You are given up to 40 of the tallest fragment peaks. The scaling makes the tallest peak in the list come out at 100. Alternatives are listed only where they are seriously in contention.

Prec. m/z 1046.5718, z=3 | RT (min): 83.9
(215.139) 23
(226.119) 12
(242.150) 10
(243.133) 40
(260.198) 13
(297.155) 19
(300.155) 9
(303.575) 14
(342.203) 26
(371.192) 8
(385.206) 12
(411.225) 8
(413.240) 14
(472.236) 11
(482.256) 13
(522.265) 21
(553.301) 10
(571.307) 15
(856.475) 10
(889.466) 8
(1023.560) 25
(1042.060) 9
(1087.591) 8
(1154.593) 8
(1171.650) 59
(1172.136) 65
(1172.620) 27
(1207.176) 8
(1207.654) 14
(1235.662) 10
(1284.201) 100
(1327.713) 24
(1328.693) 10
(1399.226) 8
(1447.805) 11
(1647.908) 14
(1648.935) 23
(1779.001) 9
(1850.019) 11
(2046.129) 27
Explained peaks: y25 2+ (1284.20), y22 2+ (1171.65), b2 (243.13), y19 (2046.13), b3 (342.20), y19 2+ (1023.56), y26 2+ (1327.71), a2 (215.14), int. PGAPAQ (522.27), int. PAQ (297.16), b6 (571.31), y15 (1647.91), b4 (413.24), y2 (260.20), int. QP (226.12), y13 (1447.81), y17 (1850.02), int. VAA (242.15), y24 2+ (1235.66), b6-H2O (553.30), y16 (1779.00), int. EVA (300.16), int. EVAA (371.19), y20 2+ (1087.59), y23 2+ (1207.18)
Peptide call: LEVAASPGAPAQPVAMSLSADKFQVLLADLK (confidence 99%)
Elemental formula: C141H233N35O43S; Monoisotopic mass: 3136.6842 Da; Error: +3.0 ppm; Explained intensity: 69%; Cleavages seen: 15 of 30; Protein's organism: Bos taurus

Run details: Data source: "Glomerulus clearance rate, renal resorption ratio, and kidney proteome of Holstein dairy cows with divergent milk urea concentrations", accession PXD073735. Sample: Bos taurus. Experimental condition: strain: German Holstein; material: kidney cortex and medulla; medium: total mixed ration, 15% crude protein. Digestion was done with trypsin. What were the spectra measured on? Q Exactive HF.